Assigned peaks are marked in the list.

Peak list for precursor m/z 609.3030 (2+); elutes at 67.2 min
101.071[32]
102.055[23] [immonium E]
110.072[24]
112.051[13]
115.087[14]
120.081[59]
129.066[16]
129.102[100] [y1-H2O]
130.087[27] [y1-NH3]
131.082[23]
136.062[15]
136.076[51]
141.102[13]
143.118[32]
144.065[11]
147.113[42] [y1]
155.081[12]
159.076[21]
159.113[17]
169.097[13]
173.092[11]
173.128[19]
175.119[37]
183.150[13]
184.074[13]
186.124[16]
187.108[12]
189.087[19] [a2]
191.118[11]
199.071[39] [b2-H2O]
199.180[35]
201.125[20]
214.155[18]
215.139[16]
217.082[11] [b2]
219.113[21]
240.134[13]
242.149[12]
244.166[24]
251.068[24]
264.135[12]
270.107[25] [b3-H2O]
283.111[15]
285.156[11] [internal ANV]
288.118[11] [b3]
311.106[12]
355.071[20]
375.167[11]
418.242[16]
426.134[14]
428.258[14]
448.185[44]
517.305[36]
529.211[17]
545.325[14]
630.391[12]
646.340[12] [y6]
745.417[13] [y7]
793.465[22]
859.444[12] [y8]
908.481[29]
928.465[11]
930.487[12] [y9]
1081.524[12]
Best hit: DTAANVEAALDK (prob. 0.99)
PTMs: none; Elemental formula: C50H84N14O21; Calculated monoisotopic mass: 1216.5935 Da; Mass error: -1.7 ppm; Matched intensity: 26%; Backbone bonds with an ion: 6 of 11; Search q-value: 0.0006; From protein: Molybdopterin biosynthesis protein CNX1 (D9Q98_009213, A0A9D4TP47); Residues: 240-251; Taxon: Chlorella vulgaris; Measured neutral mass: 1216.591 Da; Residues whose order the peaks leave open: D1-T2, E7-D11

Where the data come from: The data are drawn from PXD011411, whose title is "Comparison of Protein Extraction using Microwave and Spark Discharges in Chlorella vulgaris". Sample source (organism): Chlorella vulgaris. The study compares protein extraction from the green alga Chlorella vulgaris by classical microwave treatment and by a self-developed spark discharge (plasma), and looks at protein modifications to judge which method is gentler. Proteins were recovered from the supernatant and the pellet, processed either directly after treatment or after 2 h incubation on ice. The sample: material: whole cells; treatment: spark discharge; extract: pellet; time: directly processed. enzyme=trypsin. The measurements used Q Exactive as the mass spectrometer and HCD for fragmentation.